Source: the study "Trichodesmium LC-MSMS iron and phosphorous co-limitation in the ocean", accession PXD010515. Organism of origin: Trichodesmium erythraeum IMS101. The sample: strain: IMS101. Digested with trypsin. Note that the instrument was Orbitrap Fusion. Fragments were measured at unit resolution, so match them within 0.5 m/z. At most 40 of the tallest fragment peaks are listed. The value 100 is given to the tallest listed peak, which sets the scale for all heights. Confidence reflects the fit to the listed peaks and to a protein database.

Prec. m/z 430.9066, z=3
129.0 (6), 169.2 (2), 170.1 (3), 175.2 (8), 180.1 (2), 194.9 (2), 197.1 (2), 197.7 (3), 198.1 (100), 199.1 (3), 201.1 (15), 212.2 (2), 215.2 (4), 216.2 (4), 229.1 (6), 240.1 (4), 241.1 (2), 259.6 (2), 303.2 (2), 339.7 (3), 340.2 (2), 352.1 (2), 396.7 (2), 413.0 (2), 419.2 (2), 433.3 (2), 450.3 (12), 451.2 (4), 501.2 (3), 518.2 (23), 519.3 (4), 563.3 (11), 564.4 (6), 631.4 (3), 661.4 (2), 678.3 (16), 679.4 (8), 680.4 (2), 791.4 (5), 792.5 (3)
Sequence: EQELIDIFKR (confidence 99%)
PTMs: none | Calculated monoisotopic mass: 1289.6980 Da | Precursor mass error: +0.0 ppm | Explained intensity: 28% | Bond coverage: 6 of 9 | Source protein: Phosphoribosylformylglycinamidine synthase subunit PurL (purL, Q111N1) | Position in protein: 324-333 | Organism: Trichodesmium erythraeum
Fragment annotation:
mz,ion
175.2,y1
240.1,b2-18
303.2,y2
339.7,y5^2
433.3,y3-17
450.3,y3
451.2,y3 iso1
563.3,y4
564.4,y4 iso1
678.3,y5
679.4,y5 iso1
791.4,y6